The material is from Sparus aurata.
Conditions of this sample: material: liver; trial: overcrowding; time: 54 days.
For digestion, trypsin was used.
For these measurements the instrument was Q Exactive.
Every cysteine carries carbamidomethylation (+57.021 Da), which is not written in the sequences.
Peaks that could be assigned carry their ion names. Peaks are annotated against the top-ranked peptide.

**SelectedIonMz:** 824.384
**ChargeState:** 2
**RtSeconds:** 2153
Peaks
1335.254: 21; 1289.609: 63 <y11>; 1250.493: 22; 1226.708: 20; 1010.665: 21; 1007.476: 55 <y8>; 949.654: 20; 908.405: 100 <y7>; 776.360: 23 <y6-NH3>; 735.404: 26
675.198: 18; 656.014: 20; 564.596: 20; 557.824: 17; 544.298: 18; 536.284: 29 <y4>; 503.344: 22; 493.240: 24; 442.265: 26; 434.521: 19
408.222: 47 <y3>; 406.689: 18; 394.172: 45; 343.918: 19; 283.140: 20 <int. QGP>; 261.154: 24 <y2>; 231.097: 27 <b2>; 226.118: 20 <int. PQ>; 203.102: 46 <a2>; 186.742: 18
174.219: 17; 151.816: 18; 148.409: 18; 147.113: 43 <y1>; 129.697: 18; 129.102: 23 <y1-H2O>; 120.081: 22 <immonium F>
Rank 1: TEQGPQVDQEQFNK, probability 99%
Elemental formula: C69H106N20O27; Explained intensity: 53%; Protein's organism: Sparus aurata; Precursor neutral mass: 1646.753 Da